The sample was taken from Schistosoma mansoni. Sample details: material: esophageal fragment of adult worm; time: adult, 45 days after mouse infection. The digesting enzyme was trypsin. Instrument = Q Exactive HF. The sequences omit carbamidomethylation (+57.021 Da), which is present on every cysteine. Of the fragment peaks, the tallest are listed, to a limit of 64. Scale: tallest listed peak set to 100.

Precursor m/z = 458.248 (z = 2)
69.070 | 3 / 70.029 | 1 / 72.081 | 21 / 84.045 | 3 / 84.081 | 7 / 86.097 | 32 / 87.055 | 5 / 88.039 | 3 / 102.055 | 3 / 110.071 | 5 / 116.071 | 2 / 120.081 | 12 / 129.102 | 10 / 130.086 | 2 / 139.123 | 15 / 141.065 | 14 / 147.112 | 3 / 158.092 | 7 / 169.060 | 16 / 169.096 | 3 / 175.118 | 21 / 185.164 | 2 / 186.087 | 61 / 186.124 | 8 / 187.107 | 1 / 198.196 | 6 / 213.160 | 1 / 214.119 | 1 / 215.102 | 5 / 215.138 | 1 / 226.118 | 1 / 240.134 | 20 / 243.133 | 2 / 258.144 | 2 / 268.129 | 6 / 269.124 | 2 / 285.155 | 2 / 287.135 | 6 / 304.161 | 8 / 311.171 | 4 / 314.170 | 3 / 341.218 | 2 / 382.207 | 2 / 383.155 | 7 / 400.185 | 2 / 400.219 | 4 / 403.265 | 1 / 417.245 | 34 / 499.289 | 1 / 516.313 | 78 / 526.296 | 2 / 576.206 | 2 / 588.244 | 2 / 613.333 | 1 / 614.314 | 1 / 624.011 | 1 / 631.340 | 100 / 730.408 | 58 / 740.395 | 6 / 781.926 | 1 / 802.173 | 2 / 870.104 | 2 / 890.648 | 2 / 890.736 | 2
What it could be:
1) ANVDVLER (confidence 0.99)
Elemental formula: C38H66N12O14; Calculated monoisotopic mass: 914.4821 Da; Share of listed intensity explained: 79%; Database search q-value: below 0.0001; Observed mass: 914.481 Da
Peak annotations:
y1 +R 175.118
y2 +E 304.161
y3 +L 417.245
y4 +V 516.313
y5 +D 631.340
y6 +V 730.408
b2 +AN 186.087
b3 +V 285.155
b4 +D 400.185
y2-NH3 287.135
y3-NH3 400.219
y4-NH3 499.289
y5-H2O 613.333
y5-NH3 614.314
b2-NH3 169.060
b3-NH3 268.129
b4-NH3 383.155
a2 158.092
int. VL-CO 185.164
int. NV-CO 186.124
int. VD-CO 187.107
int. VL 213.160
int. NV 214.119
int. VD 215.102
int. LE-CO 215.138
int. LE 243.133
int. VDV 314.170
Imm-V 72.081
Imm-E-H2O 84.045
Imm-L/I 86.097
Imm-N 87.055
Imm-D 88.039
Imm-E 102.055